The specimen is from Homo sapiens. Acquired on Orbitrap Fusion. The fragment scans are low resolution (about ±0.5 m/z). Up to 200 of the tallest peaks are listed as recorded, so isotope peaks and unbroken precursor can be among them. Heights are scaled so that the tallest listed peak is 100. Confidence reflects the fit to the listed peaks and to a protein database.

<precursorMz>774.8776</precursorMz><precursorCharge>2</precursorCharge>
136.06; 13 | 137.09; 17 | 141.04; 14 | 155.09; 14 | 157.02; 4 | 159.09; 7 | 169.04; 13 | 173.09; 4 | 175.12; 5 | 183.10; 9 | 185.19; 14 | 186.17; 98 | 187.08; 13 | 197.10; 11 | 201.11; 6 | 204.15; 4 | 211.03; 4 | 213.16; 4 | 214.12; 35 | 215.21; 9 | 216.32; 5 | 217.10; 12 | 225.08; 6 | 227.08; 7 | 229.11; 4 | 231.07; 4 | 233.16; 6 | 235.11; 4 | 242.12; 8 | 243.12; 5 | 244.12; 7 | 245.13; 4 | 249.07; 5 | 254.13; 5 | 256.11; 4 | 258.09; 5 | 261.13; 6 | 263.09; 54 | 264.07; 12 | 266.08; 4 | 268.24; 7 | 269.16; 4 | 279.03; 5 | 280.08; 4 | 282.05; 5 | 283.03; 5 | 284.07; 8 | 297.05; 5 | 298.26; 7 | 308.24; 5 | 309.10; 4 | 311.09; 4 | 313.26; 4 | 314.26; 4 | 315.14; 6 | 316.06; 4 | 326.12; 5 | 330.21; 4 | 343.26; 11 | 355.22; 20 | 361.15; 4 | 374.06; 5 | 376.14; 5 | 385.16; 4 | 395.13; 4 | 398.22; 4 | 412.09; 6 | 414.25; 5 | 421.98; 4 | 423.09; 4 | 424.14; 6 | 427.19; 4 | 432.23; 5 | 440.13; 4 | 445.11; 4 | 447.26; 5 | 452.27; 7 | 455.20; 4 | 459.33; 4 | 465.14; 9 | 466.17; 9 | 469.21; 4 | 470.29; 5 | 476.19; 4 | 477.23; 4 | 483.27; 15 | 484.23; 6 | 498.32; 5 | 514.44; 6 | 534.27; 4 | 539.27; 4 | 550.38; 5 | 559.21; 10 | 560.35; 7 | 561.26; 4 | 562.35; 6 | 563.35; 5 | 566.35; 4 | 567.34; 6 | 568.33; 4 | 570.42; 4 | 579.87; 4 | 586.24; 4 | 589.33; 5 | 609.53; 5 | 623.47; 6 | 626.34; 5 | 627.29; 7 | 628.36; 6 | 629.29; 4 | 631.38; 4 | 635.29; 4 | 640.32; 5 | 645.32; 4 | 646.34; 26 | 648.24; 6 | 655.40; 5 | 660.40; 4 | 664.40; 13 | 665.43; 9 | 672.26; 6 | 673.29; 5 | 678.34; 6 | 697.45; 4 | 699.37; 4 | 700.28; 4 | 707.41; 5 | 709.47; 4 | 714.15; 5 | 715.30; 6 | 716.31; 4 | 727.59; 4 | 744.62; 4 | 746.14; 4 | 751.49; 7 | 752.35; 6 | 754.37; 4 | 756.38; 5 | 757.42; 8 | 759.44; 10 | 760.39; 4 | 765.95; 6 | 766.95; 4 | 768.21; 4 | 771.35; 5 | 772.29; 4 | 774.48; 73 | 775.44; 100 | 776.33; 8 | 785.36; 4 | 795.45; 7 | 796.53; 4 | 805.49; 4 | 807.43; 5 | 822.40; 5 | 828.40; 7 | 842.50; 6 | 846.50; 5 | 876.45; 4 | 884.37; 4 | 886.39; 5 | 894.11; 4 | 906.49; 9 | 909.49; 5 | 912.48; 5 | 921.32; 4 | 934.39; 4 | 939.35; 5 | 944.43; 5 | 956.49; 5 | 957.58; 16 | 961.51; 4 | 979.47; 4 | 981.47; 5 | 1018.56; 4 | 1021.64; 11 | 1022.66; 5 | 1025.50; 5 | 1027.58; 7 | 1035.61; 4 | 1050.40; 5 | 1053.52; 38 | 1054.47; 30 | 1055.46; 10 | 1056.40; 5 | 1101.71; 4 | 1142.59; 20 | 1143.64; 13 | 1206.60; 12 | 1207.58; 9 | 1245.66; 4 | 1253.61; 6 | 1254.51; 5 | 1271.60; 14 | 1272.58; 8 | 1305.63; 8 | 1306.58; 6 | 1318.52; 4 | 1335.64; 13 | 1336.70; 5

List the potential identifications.
NVEGQDM(+15.99)LYQSLK(+8.01), 99%

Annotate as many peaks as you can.
  136.06 imm(Y)
  137.09 y1-H2O
  155.09 y1
  186.17 a2
  197.10 b2-NH3
  214.12 b2
  268.24 y2
  315.14 a3
  326.12 b3-NH3
  343.26 b3
  355.22 y3
  466.17 y4-NH3
  483.27 y4
  484.23 y4 isotope
  646.34 y5
  759.44 y6
  760.39 y6 isotope
  886.39 b8-NH3
  906.49 y7
  1021.64 y8
  1022.66 y8 isotope
  1206.60 y10
  1207.58 y10 isotope
  1335.64 y11
  1336.70 y11 isotope

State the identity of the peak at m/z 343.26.
mz=343.26; ion=b3; description=the first 3 residues (NVE), charge 1+

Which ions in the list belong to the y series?
y1, y2, y3, y4, y5, y6, y7, y8, y10 and y11.